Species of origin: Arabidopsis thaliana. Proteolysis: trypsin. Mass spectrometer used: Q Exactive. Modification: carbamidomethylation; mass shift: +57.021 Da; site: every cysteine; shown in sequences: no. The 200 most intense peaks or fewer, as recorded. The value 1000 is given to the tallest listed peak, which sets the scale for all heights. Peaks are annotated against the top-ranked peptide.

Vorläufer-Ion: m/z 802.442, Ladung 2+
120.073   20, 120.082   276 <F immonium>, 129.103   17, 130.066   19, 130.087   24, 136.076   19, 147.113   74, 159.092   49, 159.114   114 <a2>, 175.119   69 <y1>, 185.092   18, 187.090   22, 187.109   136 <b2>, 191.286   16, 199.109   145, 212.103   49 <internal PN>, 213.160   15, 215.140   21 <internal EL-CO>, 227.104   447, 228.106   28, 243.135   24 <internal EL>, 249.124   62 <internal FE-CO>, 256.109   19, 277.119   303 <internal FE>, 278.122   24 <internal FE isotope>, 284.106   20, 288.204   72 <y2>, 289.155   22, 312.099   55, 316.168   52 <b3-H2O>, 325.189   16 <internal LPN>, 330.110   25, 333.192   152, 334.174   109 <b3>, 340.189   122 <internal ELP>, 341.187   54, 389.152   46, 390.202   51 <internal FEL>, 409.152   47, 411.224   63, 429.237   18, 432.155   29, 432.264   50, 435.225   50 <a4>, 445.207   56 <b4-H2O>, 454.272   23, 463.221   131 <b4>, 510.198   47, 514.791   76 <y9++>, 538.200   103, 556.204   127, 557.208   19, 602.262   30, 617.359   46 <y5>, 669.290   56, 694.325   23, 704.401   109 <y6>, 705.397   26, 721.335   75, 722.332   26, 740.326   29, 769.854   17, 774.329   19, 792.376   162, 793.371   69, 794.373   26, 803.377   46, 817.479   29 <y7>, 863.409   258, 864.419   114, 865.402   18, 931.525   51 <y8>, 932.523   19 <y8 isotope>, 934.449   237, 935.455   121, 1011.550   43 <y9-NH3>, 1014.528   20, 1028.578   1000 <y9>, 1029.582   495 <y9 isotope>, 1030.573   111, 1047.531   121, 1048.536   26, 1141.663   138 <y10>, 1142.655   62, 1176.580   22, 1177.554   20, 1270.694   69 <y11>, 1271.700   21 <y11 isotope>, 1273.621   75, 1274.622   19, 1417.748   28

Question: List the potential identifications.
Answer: SVFELPNLSSLEIR
Chance of being right: 99%